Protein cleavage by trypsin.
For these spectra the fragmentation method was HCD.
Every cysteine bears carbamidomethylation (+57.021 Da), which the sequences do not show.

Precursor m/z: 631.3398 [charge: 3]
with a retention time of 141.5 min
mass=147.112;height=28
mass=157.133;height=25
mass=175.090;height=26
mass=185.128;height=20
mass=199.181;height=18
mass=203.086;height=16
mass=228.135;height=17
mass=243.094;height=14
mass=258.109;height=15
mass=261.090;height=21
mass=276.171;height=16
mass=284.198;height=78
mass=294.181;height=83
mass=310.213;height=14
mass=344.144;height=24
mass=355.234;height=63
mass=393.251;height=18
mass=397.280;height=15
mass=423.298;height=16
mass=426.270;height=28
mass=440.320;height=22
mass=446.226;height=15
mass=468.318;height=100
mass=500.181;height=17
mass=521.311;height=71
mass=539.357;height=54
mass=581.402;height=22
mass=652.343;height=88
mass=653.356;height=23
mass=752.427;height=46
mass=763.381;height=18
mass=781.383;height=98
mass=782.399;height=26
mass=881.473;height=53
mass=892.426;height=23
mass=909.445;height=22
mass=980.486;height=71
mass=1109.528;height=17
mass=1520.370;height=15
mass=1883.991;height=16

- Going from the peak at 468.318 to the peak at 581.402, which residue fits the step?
  The gap equals 113.084 and corresponds to leucine or isoleucine (L/I), which has a residue mass of 113.084.

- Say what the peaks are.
  y1 147.112
y2 294.181
y3 393.251
y5 521.311
y6 652.343
y7 781.383
y8 909.445
y9 980.486
y10 1109.528
b3 284.198
b4 397.280
b5 468.318
b6 581.402
y2-H2O 276.171
y7-H2O 763.381
y8-NH3 892.426
y8-H2O 2+ 446.226
a5 440.320
LA-CO internal 157.133
AM-CO internal 175.090
LA internal 185.128
AM internal 203.086
GAV internal 228.135
QE internal 258.109
ME internal 261.090
GLLA internal 355.234

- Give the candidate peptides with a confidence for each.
  LGLLAIAMEAQEMGAVFK
Chance of being right: 0.99
Next best: none

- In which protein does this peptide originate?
  Glutamate--cysteine ligase (B9G79_00885, A0A1Z3N419, Bdellovibrio bacteriovorus), residues 391 to 408.

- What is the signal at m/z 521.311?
  Ion y5 is the peak at m/z 521.311: the last 5 residues (GAVFK), charge 1+.

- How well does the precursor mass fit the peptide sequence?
  The error is +1.5 ppm, given a calculated m/z of 631.3389.